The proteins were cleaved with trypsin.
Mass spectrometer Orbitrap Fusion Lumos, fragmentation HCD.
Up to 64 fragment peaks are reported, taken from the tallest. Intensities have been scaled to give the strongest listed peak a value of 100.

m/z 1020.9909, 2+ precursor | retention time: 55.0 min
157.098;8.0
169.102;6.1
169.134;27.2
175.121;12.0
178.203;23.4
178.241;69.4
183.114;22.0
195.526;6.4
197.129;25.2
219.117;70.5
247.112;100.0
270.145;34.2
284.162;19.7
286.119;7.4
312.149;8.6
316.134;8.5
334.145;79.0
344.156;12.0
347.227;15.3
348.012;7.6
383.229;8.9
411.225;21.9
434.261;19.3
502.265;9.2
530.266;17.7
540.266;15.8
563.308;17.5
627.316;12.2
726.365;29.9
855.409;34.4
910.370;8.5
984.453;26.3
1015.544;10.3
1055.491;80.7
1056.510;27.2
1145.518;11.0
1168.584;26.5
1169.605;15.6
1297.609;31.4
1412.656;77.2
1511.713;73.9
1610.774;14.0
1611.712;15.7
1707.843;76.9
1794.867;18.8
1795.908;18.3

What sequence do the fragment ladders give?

Given a precursor m/z of 1020.9909 and a charge of 2+, the neutral mass equals 2039.967 Da.

y-ion series, C-terminus onward, starting at 19.018 (water plus a proton):
y(n) 347.227: +328.209 = a stretch that the mass alone does not identify
y(n) 434.261: +87.034 = S
y(n) 563.308: +129.047 = E
y(n) 726.365: +163.057 = Y
y(n) 855.409: +129.044 = E
y(n) 984.453: +129.044 = E
y(n) 1055.491: +71.038 = A
y(n) 1168.584: +113.093 = L/I
y(n) 1297.609: +129.025 = E
y(n) 1511.713: +214.104 = a gap, perhaps D + V
y(n) 1610.774: +99.061 = V
y(n) 1707.843: +97.069 = P
y(n) 1794.867: +87.024 = S
Beyond the last y ion, up to the whole peptide (MH+): 246.11 = a gap, perhaps M(+15.99) + V

b series read N-terminus first; origin at a proton (1.007):
b2 247.112: +246.105 = a gap, perhaps M(+15.99) + V
b3 334.145: +87.033 = S
b5 530.266: +196.121 = a gap, perhaps P + V

Reading, N- to C-terminus: [246.105 Da]SPV[214.104 Da]ELAEEYES[328.209 Da] (unresolved stretches are given as masses). Mass does not tell L from I, so L stands for either.

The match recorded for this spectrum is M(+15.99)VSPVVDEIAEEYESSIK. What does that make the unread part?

The gap of 246.105 is M(+15.99)V, calculated 246.104.
The gap of 214.104 is VD, calculated 214.095.
The gap of 328.209 is SIK, calculated 328.211.
The whole peptide comes to 2039.961 Da, against 2039.967 measured.

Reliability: 99%
What each peak is:
169.134 int PV-CO
183.114 b2-CH4SO
197.129 int PV
219.117 a2
247.112 b2
270.145 b3-CH4SO
284.162 int VSP
316.134 b3-H2O
334.145 b3
347.227 y3
383.229 int VSPV
411.225 int PVVD
434.261 y4
530.266 b5
540.266 int PVVDE
563.308 y5
726.365 y6
855.409 y7
984.453 y8
1055.491 y9
1168.584 y10
1297.609 y11
1412.656 y12
1511.713 y13
1610.774 y14
1707.843 y15
1794.867 y16